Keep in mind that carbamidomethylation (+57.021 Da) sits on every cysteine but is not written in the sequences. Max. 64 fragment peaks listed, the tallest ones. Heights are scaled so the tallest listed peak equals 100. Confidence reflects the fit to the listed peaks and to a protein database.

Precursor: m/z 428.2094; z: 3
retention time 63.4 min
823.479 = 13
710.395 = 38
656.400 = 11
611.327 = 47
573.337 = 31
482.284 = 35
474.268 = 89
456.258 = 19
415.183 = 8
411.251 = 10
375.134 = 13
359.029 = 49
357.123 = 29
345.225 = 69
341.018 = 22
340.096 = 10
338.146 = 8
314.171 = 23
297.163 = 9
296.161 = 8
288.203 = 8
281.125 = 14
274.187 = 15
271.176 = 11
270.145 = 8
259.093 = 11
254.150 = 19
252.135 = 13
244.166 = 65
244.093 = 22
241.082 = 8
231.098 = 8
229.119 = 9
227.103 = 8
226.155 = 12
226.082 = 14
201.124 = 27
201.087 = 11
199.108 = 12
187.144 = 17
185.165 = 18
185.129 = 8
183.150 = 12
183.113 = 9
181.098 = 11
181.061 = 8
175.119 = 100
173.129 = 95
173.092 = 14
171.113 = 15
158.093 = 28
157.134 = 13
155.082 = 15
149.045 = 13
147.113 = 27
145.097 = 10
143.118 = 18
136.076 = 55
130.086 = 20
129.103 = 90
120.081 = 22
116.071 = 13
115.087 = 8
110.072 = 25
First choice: ENMAYTVEGIR
Confidence: 0.99
Lower-ranked matches: -
Precursor error: +3.1 ppm
Matched intensity: 33%
Backbone bonds with an ion: 7 of 10
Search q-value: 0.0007
Protein match: Cytochrome b-c1 complex subunit 2, mitochondrial (Uqcrc2, Q9DB77)
Organism: Mus musculus
Peak labels:
175.119 y1
288.203 y2
345.225 y3
474.268 y4
573.337 y5
244.093 b2
375.134 b3
158.093 y1-NH3
271.176 y2-NH3
456.258 y4-H2O
226.082 b2-H2O
357.123 b3-H2O
136.076 imm(Y)

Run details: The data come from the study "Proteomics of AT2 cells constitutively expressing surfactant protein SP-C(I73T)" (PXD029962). The analysed material came from Mus musculus. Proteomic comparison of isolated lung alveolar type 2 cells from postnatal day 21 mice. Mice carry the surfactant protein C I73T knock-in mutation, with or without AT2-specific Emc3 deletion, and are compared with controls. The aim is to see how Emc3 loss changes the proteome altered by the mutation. AT2 cells isolated, proteins extracted by MPLEx, reduced, alkylated, trypsin digested, C18 desalted; nanoLC (70 cm C18) on Q Exactive HF-X, data-dependent HCD, label-free. Sample conditions: strain: C57BL/6J; material: isolated lung alveolar type 2 cells; genotype: Sftpc I73T knock-in with Emc3 deletion in AT2 cells (I73T/CreERT;Emc3 flox/flox). The protein sample was treated with trypsin for digestion. Note that fragmentation was by HCD.